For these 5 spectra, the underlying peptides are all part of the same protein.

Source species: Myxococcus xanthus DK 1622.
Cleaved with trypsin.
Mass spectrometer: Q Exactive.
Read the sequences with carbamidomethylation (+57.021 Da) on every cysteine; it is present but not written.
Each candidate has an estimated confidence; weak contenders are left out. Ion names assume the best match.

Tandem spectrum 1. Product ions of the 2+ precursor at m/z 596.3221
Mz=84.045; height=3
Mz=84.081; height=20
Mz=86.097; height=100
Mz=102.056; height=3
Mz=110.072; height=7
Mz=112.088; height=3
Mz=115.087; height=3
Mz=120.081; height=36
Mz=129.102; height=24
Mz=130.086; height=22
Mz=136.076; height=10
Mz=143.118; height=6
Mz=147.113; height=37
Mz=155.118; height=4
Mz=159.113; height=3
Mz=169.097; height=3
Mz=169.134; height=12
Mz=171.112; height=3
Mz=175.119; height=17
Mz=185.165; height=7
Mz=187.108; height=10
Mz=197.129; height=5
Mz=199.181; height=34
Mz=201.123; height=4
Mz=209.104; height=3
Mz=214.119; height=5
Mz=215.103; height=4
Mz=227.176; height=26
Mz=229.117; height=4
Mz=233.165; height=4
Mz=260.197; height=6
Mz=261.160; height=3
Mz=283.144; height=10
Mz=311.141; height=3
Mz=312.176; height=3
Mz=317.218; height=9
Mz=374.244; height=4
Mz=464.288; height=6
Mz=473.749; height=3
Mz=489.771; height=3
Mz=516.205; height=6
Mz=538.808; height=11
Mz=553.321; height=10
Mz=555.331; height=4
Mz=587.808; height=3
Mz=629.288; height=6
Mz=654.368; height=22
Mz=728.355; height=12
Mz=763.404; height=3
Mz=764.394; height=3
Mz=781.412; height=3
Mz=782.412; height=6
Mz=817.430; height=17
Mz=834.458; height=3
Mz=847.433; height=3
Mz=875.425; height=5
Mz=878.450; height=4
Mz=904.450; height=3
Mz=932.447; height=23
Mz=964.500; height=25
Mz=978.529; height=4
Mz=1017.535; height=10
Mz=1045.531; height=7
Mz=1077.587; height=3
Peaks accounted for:
mz,ion
147.113,y1 +K
260.197,y2 +I
317.218,y3 +G
464.288,y4 +F
538.808,y9^2+
516.205,b4
629.288,b5 +L
728.355,b6 +V
875.425,b7 +F
932.447,b8 +G
1045.531,b9 +I
129.102,y1-H2O
130.086,y1-NH3
847.433,a7
904.450,a8
1017.535,a9
587.808,precursor-NH3^2+
143.118,int GI-CO
171.112,int GI
201.123,int DL-CO
229.117,int DL
84.045,imm E-H2O
84.081,imm K-NH3
86.097,imm L/I
102.056,imm E
112.088,imm R-NH3
120.081,imm F
Assignment: DREDLVFGIK - very strong

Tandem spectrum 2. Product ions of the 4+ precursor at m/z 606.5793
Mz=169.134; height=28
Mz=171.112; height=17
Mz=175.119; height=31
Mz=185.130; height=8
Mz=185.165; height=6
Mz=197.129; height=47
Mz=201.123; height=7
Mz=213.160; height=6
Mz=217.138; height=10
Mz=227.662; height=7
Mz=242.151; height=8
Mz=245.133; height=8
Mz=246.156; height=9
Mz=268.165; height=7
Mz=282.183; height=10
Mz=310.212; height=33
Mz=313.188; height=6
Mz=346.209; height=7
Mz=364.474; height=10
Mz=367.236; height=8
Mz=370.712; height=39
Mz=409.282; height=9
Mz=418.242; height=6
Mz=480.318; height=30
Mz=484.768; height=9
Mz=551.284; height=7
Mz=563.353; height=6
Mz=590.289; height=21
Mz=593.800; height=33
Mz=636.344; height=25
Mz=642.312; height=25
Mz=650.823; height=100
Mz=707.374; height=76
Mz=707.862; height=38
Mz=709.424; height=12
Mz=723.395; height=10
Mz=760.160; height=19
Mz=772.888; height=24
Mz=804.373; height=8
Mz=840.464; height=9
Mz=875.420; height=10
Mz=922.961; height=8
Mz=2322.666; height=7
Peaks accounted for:
mz,ion
175.119,y1 +R
370.712,y6^2+
484.768,y8^2+ +ID
593.800,y10^2+ +SM
650.823,y11^2+ +N
707.374,y12^2+ +L
772.888,y13^2+ +M
922.961,y16^2+ +ATQ
171.112,b2 +GL
268.165,b3 +P
367.236,b4 +V
480.318,b5 +I
723.395,y6-NH3
642.312,y11-NH3^2+
169.134,int PV-CO
185.165,int VI-CO
197.129,int PV
213.160,int VI
217.138,int ML-CO
245.133,int ML
310.212,int LPV
409.282,int PVIV
Assignment: GLPVIVATQMLNSMIDNPRPTR - very strong

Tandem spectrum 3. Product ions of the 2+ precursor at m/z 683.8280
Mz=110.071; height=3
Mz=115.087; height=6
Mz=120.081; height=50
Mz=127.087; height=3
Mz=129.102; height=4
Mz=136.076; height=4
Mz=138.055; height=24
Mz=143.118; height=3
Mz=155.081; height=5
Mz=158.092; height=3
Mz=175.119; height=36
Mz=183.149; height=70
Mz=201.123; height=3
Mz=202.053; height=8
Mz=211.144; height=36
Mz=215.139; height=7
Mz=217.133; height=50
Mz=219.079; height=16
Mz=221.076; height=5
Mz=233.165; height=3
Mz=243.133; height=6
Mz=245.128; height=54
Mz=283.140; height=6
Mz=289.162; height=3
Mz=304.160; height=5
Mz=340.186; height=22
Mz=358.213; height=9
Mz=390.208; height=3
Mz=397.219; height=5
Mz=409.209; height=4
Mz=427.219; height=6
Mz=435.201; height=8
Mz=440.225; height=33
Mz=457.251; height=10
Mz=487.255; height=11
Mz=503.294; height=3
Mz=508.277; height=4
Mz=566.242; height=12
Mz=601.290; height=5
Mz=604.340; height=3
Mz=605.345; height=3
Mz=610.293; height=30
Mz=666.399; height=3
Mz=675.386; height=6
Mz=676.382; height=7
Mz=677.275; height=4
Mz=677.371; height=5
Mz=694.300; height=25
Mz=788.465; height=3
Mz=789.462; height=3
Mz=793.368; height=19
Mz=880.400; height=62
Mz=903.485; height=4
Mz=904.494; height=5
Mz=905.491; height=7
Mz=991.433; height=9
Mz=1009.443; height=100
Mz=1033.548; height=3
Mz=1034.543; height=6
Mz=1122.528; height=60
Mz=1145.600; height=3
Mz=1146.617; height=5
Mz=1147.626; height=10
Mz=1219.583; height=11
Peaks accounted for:
mz,ion
175.119,y1 +R
304.160,y2 +E
435.201,y3 +M
566.242,y4 +M
694.300,y5 +Q
793.368,y6 +V
880.400,y7 +S
1009.443,y8 +E
1122.528,y9 +I
1219.583,y10 +P
610.293,y10^2+
245.128,b2 +FP
358.213,b3 +I
487.255,b4 +E
158.092,y1-NH3
677.275,y5-NH3
991.433,y8-H2O
601.290,y10-H2O^2+
217.133,a2
183.149,int PI-CO
211.144,int PI
215.139,int IE-CO
243.133,int IE
340.186,int PIE
427.219,int PIES
120.081,imm F
Assignment: FPIESVQMMER - very strong
Probably co-isolated: AM(+15.99)LEDIATLTGGR [z=2] - b2 219.079, y3 289.162, y4 390.208, y5 503.294, y6 604.340, y8 788.465, y9 903.485

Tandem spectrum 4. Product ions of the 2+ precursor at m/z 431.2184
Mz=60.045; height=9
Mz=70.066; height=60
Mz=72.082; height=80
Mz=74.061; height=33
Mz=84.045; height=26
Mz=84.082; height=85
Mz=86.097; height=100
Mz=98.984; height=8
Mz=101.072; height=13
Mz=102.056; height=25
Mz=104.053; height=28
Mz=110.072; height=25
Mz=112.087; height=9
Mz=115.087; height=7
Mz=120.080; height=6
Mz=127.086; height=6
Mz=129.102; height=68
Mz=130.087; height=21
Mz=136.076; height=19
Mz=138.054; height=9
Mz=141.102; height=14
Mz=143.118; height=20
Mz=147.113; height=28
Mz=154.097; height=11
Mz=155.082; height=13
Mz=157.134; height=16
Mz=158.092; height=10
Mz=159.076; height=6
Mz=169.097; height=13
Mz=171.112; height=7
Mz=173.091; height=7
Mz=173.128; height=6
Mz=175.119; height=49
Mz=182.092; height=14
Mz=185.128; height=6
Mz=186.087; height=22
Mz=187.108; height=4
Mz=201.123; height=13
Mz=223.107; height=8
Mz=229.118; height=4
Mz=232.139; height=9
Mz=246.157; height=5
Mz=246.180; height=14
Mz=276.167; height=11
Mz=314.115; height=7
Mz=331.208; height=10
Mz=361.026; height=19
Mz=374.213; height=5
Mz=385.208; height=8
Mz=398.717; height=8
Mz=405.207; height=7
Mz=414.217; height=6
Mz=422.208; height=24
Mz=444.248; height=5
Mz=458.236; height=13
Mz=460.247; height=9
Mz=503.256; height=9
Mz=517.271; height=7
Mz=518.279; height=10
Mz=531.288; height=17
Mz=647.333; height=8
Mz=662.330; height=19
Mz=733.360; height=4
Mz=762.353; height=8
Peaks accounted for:
mz,ion
175.119,y1 +R
232.139,y2 +G
331.208,y3 +V
460.247,y4 +E
531.288,y5 +A
662.330,y6 +M
733.360,y7 +A
158.092,y1-NH3
182.092,b2-H2O
314.115,b3-NH3
101.072,a1
422.208,precursor-H2O^2+
72.082,imm V
84.045,imm E-H2O
102.056,imm E
104.053,imm M
112.087,imm R-NH3
Assignment: QAMAEVGR - very strong

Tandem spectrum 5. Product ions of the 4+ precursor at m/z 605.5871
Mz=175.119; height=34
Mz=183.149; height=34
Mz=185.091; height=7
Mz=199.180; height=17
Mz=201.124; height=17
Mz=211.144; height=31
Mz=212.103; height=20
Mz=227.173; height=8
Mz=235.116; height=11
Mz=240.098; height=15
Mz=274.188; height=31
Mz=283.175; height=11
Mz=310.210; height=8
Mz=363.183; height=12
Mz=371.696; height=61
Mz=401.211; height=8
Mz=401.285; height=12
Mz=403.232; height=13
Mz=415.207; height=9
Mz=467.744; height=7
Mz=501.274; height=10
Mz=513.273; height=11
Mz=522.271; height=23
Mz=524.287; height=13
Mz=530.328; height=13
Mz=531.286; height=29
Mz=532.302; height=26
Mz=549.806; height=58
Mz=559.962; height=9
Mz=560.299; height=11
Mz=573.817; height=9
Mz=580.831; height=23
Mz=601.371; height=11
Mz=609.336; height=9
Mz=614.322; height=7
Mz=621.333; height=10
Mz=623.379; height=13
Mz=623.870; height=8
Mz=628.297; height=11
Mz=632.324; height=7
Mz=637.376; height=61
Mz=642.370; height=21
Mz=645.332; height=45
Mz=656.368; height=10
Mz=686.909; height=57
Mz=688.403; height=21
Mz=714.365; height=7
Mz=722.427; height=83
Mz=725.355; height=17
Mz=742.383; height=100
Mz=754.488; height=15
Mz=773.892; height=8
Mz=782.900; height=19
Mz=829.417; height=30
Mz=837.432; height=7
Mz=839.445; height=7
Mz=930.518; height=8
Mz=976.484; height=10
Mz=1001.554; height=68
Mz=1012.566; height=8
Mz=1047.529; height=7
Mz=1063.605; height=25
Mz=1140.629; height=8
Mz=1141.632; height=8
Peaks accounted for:
mz,ion
175.119,y1 +R
274.188,y2 +V
403.232,y3 +E
531.286,y4 +Q
645.332,y5 +N
742.383,y6 +P
371.696,y6^2+
829.417,y7 +S
415.207,y7^2+
976.484,y8 +F
1047.529,y9 +A
227.173,b2 +LL
614.322,b5 +SHY
1063.605,b9
532.302,b9^2+
580.831,b10^2+ +P
637.376,b11^2+ +I
686.909,b12^2+ +V
722.427,b13^2+ +A
513.273,y4-H2O
628.297,y5-NH3
725.355,y6-NH3
363.183,y6-NH3^2+
621.333,y11-H2O^2+
199.180,a2
183.149,int PI-CO
185.091,int SP
201.124,int LS
211.144,int PI
212.103,int PN
310.210,int VPI
Assignment: LLSHYRPPVPIVAFSPNQEVR - very strong

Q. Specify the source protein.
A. Pyruvate kinase (pyk, Q1CYU9).

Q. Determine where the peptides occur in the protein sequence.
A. DREDLVFGIK (174-183), QAMAEVGR (205-212), GLPVIVATQMLNSMIDNPRPTR (270-291), FPIESVQMMER (319-329), LLSHYRPPVPIVAFSPNQEVR (390-410).

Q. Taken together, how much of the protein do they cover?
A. They cover 72 of 477 residues (15%).